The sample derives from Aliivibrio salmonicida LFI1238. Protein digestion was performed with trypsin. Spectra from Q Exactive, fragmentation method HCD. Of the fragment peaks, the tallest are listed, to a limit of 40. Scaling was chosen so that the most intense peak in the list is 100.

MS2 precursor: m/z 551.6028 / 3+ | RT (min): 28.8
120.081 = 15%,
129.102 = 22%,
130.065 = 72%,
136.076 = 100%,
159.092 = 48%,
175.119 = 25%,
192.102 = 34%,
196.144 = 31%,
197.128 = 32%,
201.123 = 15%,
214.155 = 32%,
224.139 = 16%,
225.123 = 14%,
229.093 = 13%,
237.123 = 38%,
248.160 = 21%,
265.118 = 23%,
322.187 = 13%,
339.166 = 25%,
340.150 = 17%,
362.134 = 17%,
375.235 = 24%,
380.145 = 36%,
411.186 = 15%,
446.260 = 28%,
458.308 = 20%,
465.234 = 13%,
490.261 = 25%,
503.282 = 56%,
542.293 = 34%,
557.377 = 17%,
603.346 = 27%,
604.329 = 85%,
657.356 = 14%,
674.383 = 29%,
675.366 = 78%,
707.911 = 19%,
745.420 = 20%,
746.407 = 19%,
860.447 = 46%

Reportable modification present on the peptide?
Nope.

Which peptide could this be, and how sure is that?
YTDLWNNAATGPTTK
Posterior probability: 99%
Alternatives: n/a

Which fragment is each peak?
129.102 [y_1-18], 136.076 [imm. Y], 159.092 [imm. W], 229.093 [NN internal], 237.123 [a_2], 248.160 [y_2], 265.118 [b_2], 362.134 [b_3-18], 380.145 [b_3], 446.260 [y_4], 503.282 [y_5], 604.329 [y_6], 657.356 [y_7-18], 675.366 [y_7], 746.407 [y_8], 860.447 [y_9]

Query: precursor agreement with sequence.
The m/z calculates to 551.6020, so the error is +1.4 ppm.

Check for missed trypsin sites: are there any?
No, none.

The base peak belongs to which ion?
What appears at m/z 136.076 is imm. Y, namely the immonium ion of tyrosine.